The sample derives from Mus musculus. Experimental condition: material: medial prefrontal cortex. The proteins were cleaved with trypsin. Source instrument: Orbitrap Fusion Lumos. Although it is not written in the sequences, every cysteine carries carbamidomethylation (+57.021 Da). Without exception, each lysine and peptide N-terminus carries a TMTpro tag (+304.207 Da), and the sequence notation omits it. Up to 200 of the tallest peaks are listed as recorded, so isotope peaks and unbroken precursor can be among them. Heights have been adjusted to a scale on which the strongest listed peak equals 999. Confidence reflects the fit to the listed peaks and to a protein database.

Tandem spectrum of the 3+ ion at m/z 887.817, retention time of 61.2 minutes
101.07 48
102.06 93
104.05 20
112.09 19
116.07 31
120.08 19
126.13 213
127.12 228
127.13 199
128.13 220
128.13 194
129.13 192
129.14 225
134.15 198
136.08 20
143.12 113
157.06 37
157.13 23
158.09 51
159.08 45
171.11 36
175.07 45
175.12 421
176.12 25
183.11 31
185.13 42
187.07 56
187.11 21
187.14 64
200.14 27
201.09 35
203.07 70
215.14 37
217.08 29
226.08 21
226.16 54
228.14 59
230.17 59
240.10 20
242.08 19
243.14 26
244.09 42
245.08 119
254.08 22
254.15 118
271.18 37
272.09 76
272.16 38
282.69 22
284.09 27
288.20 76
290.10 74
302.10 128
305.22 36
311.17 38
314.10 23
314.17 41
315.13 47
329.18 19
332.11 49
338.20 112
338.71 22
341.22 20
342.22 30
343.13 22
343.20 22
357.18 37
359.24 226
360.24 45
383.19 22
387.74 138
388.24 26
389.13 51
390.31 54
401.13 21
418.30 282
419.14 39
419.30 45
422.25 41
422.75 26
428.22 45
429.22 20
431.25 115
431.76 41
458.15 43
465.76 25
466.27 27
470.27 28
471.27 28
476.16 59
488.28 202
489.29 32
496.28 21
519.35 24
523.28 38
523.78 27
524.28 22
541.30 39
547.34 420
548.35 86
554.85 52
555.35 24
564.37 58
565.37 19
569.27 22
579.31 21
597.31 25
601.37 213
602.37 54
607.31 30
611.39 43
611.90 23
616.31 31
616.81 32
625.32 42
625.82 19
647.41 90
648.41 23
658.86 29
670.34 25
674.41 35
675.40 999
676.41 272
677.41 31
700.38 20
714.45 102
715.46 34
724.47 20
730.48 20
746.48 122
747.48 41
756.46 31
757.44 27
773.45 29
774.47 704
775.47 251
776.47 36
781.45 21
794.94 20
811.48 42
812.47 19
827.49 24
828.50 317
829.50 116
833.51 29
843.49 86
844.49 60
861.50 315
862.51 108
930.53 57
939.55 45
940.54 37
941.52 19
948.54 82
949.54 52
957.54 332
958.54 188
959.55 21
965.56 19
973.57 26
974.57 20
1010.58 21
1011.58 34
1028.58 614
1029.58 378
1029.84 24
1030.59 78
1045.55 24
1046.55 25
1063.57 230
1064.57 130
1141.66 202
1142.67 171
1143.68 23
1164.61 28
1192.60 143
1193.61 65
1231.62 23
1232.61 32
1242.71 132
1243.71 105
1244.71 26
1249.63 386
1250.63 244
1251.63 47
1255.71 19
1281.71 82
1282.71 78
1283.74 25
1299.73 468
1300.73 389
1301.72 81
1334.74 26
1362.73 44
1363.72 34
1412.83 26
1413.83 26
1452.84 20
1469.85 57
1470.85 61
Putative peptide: LEQVSSDEGIGTLAENLLEALR (prob. 0.99)
Mods: only the fixed ones
Formula: C108[13C]7H194N28[15N]2O41
Monoisotopic mass: 2660.4193 Da
Explained intensity: 86%
Bond coverage: 21 of 21
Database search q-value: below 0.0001
From protein: E3 ubiquitin-protein ligase UBR4 (Ubr4, A2AN08)
Protein positions: 4748-4769
Neutral mass: 2660.429 Da
Fragment annotation: 675.40 [b3], 774.47 [b4], 1028.58 [y9], 1299.73 [y12], 175.12 [y1], 547.34 [b2], 1300.73 [y12 isotope], 1249.63 [b9], 1029.58 [y9 isotope], 957.54 [y8], 828.50 [y7], 861.50 [b5], 418.30 [b1], 676.41 [b3 isotope], 775.47 [b4 isotope], 1250.63 [b9 isotope], 1063.57 [b7], 127.12 [reporter], 359.24 [y3], 129.14 [reporter], 128.13 [reporter], 126.13 [reporter], 601.37 [y5], 1141.66 [y10], 488.28 [y4], 127.13 [reporter], 134.15 [reporter], 128.13 [reporter], 129.13 [reporter], 958.54 [y8 isotope], 1142.67 [y10 isotope], 1192.60 [b8], 1242.71 [y11], 1064.57 [b7 isotope], 302.10 [int. DEG], 746.48 [a4], 245.08 [int. DE], 254.15 [int. IGT-18], 829.50 [y7 isotope], 143.12 [int. GI-28], 862.51 [b5 isotope], 1243.71 [y11 isotope], 714.45 [y6], 102.06 [E immonium], 647.41 [a3], 548.35 [b2 isotope], 843.49 [b5-18], 948.54 [b6], 1281.71 [y12-18], 1030.59 [y9 2nd isotope], 1282.71 [y12-18 isotope], 288.20 [y2], 272.09 [int. SSD-18], 290.10 [int. SSD], 203.07 [int. SD], 1193.61 [b8 isotope], 187.14 [int. TL-28], 1470.85 [y14 isotope], 844.49 [b5-18 isotope], 228.14 [int. QV], 930.53 [b6-18], 1469.85 [y14], 187.07 [int. EG], 390.31 [a1], 602.37 [y5 isotope], 949.54 [b6 isotope], 158.09 [y1-17], 389.13 [int. SDEG], 332.11 [int. SDE], 101.07 [Q immonium], 1251.63 [b9 2nd isotope], 315.13 [int. AEN], 419.30 [b1 isotope], 159.08 [int. GT], 428.22 [int. LAEN], 175.07 [int. SS], 360.24 [y3 isotope], 244.09 [int. EN], 185.13 [int. LA], 811.48 [y7-17], 314.17 [int. LAE], 747.48 [a4 isotope], 419.14 [int. SSDE], 272.16 [int. IGT], 157.06 [int. SS-18], 271.18 [y2-17], 215.14 [int. TL], 357.18 [int. EQV], 305.22 [intact tag], 171.11 [int. GI], 201.09 [int. AE], 715.46 [y6 isotope], 1232.61 [b9-17], 489.29 [y4 isotope], 756.46 [b4-18], 677.41 [b3 2nd isotope], 342.22 [y3-17], 217.08 [int. DE-28], 833.51 [a5], 1164.61 [a8], 470.27 [y4-18], 284.09 [int. DEG-18], 757.44 [b4-17], 200.14 [int. QV-28], 1412.83 [y13], 1413.83 [y13 isotope], 1244.71 [y11 2nd isotope], 243.14 [int. LE], 176.12 [y1 isotope], 1046.55 [b7-18 isotope], 1045.55 [b7-18], 519.35 [a2], 157.13 [int. LA-28], 648.41 [a3 isotope], 1143.68 [y10 2nd isotope], 314.10 [int. SDE-18], 1231.62 [b9-18], 343.20 [int. GTLA], 187.11 [int. VS], 1010.58 [y9-18], 226.08 [int. EN-18], 959.55 [y8 2nd isotope], 429.22 [int. LAEN isotope], 341.22 [int. NLL], 112.09 [R-17 immonium], 329.18 [int. GIGT]